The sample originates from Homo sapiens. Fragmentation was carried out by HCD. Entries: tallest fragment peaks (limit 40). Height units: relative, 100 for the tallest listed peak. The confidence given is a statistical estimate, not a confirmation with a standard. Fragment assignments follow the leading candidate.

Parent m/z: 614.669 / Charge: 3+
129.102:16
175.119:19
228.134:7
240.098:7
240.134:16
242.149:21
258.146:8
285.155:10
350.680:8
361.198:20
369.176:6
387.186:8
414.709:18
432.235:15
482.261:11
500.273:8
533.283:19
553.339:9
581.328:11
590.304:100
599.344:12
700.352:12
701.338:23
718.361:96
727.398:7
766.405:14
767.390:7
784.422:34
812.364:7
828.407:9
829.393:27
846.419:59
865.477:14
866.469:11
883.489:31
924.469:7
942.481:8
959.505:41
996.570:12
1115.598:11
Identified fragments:
ion	m/z
y(1)	175.119
int. VQ	228.134
b(2)-H2O	240.134
int. LQ	242.149
b(2)	258.146
int. VQG	285.155
y(6)-H2O++	350.680
y(2)	361.198
b(3)-H2O	369.176
b(3)	387.186
y(7)-H2O++	414.709
y(3)	432.235
b(4)-H2O	482.261
b(4)	500.273
y(4)	533.283
b(5)-H2O	581.328
y(5)	590.304
b(5)	599.344
y(6)-H2O	700.352
y(6)-NH3	701.338
y(6)	718.361
b(6)	727.398
b(7)-H2O	766.405
b(7)-NH3	767.390
b(7)	784.422
y(7)-H2O	828.407
y(7)-NH3	829.393
y(7)	846.419
b(8)-H2O	865.477
b(8)-NH3	866.469
b(8)	883.489
y(8)-NH3	942.481
y(8)	959.505
b(9)	996.570
y(10)	1115.598
Proposed peptide: EKEIVQGVLQQGTAWR (firm)
Modified residues: none
Calculated monoisotopic mass: 1840.9795 Da
Bonds covered: 14 of 15
From protein: Alpha-N-acetylneuraminide alpha-2,8-sialyltransferase (ST8SIA1, Q92185)
Protein positions: 54-69
Species: Homo sapiens
Neutral mass: 1840.985 Da
Order not fixed by the main ion series: E1-K2